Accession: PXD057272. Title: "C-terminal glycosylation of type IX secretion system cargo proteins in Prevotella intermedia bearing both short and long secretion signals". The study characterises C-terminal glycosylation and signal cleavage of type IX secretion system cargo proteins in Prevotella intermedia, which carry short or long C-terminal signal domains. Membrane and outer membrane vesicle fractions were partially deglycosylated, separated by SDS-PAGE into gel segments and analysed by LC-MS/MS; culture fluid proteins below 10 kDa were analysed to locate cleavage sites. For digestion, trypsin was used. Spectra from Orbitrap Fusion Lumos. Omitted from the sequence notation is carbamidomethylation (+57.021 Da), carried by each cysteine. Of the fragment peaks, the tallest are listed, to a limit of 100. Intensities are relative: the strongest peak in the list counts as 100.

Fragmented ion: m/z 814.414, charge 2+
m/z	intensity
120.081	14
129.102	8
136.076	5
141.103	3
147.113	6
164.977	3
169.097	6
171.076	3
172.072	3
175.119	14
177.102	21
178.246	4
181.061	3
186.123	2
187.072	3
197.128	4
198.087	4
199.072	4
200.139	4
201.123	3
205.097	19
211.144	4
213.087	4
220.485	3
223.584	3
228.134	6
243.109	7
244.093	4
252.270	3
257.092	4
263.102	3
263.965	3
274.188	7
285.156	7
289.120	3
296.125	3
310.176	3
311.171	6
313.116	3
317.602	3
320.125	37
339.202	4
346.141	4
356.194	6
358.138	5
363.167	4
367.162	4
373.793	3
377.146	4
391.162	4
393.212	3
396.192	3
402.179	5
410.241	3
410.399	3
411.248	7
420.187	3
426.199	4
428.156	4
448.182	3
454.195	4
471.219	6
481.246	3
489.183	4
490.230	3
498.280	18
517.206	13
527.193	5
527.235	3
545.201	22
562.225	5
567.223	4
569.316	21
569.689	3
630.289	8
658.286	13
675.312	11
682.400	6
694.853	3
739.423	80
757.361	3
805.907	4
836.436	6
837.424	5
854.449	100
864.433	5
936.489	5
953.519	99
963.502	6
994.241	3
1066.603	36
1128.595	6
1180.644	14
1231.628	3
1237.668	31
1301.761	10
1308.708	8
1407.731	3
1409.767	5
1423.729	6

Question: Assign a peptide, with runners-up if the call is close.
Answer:
1) GFDAGNLVN[+0.9840]GLASHVR (prob. 0.99)

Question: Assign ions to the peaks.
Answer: 175.119 is y1; 274.188 is y2; 411.248 is y3; 498.280 is y4; 569.316 is y5; 682.400 is y6; 739.423 is y7; 854.449 is y8; 953.519 is y9; 1066.603 is y10; 1180.644 is y11; 1237.668 is y12; 1308.708 is y13; 1423.729 is y14; 205.097 is b2; 320.125 is b3; 391.162 is b4; 448.182 is b5; 562.225 is b6; 675.312 is b7; 836.436 is y8-H2O; 837.424 is y8-NH3; 936.489 is y9-NH3; 545.201 is b6-NH3; 658.286 is b7-NH3; 177.102 is a2; 363.167 is a4; 420.187 is a5; 805.907 is precursor-NH3^2+; 172.072 is int(GN); 187.072 is int(DA); 200.139 is int(NL-CO); 228.134 is int(NL); 243.109 is int(AGN); 244.093 is int(DAG); 263.102 is int(FD); 285.156 is int(GNL); 356.194 is int(AGNL); 358.138 is int(DAGN); 120.081 is immonium F

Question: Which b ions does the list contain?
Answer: b2, b3, b4, b5, b6 and b7.

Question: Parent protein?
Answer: DNA polymerase III subunit gamma/tau (dnaX, A0A2M8TRD9), residues 277 to 292.